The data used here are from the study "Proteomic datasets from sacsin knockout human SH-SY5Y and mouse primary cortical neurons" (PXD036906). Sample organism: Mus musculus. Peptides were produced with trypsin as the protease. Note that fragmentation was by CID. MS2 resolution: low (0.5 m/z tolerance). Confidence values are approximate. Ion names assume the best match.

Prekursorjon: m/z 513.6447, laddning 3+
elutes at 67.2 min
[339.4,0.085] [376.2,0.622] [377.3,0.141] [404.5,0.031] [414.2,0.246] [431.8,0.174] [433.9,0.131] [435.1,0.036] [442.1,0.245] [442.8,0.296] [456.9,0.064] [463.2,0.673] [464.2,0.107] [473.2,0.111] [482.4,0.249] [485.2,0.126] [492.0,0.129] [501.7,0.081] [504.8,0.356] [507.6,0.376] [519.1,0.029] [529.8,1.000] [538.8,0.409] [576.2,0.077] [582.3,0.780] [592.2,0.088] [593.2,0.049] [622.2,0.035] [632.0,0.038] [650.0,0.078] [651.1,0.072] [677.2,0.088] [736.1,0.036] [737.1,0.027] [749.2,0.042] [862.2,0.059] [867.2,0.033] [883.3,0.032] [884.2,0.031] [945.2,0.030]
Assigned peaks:
| m/z | ion |
|---|---|
| 339.4 | y4++ |
| 376.2 | y1 |
| 377.3 | y1 iso1 |
| 431.8 | b5++ |
| 463.2 | y2 |
| 464.2 | y2 iso1 |
| 473.2 | b6-H2O++ |
| 482.4 | b6++ |
| 507.6 | parent-H2O+++ |
| 529.8 | b7-H2O++ |
| 538.8 | b7++ |
| 576.2 | y3 |
| 582.3 | b8++ |
| 677.2 | y4 |
| 749.2 | b4 |
| 862.2 | b5 |
Candidate peptides: {"(+229.16)-DLQYITISK(+229.16)": 0.98}
Modified residues: a TMT 6/10/11-plex tag on the N-terminus and a TMT 6/10/11-plex tag on K9
Monoisotopic mass: 1537.9121 Da
Error: +0.1 ppm
Matched intensity: 68%
Bond coverage: 5 of 8
Measured neutral mass: 1537.912 Da
Residues the ladder does not order: D1-Y4